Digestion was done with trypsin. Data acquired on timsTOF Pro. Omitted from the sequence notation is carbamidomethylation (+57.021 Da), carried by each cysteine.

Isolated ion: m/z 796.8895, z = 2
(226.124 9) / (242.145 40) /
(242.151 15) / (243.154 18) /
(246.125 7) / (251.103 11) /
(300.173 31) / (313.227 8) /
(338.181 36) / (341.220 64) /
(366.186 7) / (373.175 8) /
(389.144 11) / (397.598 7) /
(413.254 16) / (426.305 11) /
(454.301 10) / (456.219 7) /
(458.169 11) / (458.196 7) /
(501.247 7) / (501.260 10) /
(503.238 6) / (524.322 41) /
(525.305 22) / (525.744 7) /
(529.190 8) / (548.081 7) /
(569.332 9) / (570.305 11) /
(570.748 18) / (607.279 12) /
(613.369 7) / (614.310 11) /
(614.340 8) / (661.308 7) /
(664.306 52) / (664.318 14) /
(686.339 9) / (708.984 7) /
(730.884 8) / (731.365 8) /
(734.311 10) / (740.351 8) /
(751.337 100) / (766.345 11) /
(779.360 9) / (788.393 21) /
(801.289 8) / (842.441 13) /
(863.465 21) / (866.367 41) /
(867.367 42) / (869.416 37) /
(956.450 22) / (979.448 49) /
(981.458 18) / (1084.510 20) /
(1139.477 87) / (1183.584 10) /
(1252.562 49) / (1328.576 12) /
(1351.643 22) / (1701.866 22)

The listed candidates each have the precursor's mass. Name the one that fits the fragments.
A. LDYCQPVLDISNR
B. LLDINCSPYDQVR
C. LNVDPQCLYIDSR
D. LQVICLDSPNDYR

Pick D, LQVICLDSPNDYR. Counting the matched b and y ions gives 1 for A, 2 for B, 1 for C and 14 for D.

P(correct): 0.99
Ions assigned: 338.181 = y2 | 664.306 = y5 | 751.337 = y6 | 866.367 = y7 | 979.448 = y8 | 1139.477 = y9 | 1252.562 = y10 | 1351.643 = y11 | 740.351 = y12++ | 242.151 = b2 | 341.220 = b3 | 454.301 = b4 | 614.340 = b5 | 842.441 = b7 | 734.311 = y6-NH3 | 313.227 = a3 | 426.305 = a4 | 501.247 = QVIC internal | 867.367 = y7 isotope